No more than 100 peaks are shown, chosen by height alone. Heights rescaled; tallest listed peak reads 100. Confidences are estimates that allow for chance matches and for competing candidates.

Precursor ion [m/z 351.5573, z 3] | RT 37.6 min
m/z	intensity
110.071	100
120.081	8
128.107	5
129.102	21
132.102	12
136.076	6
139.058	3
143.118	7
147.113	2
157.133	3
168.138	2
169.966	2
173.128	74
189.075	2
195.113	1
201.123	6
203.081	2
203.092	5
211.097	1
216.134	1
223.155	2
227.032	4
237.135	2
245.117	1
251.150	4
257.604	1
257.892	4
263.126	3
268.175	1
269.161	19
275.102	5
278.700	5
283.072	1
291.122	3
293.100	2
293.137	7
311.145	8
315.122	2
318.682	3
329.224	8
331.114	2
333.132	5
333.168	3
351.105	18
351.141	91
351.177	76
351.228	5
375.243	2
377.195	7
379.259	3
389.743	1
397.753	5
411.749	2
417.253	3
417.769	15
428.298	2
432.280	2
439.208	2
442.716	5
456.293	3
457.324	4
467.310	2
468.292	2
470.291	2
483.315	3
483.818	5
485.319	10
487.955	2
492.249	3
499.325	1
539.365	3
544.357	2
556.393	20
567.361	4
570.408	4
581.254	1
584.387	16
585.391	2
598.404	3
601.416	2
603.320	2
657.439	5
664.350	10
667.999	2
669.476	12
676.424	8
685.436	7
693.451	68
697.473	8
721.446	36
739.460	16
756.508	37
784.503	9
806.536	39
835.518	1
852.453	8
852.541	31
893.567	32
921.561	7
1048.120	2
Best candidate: SLKRSLVHL
Conf.: firm, 99%
Modified residues: none
Molecular formula: C47H85N15O12
Calculated mass: 1051.6502 Da
Error: -0.1 ppm
Bonds covered: 6 of 8
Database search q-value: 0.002
Protein: Tyrosine-protein phosphatase non-receptor type 23 (PTPN23, Q9H3S7)
Species: Homo sapiens
Order not shown by the fragments: K3-R4, S5-L6
Assigned peaks:
imm. H	110.071
y1	132.102
a2	173.128
b2	201.123
y2-H2O	251.150
y2	269.161
y7-H2O++	417.769
int(RSLV)	456.293
a4	457.324
b4-H2O	467.310
b4-NH3	468.292
y8++	483.315
b4	485.319
a6	657.439
b6	685.436
a7	756.508
b7	784.503
y7-NH3	835.518
y7	852.541
a8	893.567
b8	921.561

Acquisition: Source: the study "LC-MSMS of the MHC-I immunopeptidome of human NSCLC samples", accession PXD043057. Sample origin: Homo sapiens. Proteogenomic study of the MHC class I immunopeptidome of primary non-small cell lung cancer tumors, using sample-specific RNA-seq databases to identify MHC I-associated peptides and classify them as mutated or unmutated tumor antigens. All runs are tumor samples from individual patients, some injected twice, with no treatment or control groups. Recorded for this sample: material: lung tumor tissue; clinical group: non-small cell lung carcinoma; extract: MHC class I immunoprecipitation (W6/32), eluted peptides. The peptides were measured without protease digestion. The instrument was orbitrap.